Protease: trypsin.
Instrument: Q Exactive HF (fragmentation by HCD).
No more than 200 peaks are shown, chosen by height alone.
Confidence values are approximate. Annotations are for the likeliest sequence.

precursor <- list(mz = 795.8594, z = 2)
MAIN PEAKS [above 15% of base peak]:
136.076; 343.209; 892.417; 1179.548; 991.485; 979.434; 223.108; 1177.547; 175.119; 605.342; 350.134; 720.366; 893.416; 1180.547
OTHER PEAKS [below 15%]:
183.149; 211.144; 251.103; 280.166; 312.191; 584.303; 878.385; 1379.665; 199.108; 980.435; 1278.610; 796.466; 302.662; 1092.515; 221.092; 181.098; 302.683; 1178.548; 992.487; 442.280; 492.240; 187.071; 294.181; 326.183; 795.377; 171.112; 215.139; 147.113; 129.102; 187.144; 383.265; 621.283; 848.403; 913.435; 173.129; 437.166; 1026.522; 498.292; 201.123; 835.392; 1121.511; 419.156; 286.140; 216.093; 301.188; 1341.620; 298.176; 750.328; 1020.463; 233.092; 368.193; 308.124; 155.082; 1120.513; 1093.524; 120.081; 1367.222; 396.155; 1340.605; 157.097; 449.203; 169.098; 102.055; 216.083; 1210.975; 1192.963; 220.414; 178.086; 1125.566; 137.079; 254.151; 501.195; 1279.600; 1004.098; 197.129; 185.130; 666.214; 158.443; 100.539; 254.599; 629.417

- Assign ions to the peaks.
  102.055: immonium E, 129.102: internal VG-CO, 136.076: immonium Y, 137.079: immonium Y+i, 157.097: internal VG, 169.098: internal PA, 175.119: y1, 187.071: internal GE, 197.129: internal VP, 221.092: internal YG, 223.108: a2, 233.092: b2-H2O, 251.103: b2, 286.140: internal GEV, 308.124: internal SYG, 326.183: y3-NH3, 343.209: y3, 350.134: internal YGE, 396.155: b3-H2O, 437.166: internal SYGE, 442.280: y4, 449.203: internal YGEV, 605.342: y5, 720.366: y6, 835.392: y7, 892.417: y8, 893.416: y8+i, 991.485: y9, 992.487: y9+i, 1177.547: y11, 1178.548: y11+i, 1340.605: y12

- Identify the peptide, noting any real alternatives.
  - YSYGEVGDDYVPAR, probability 0.99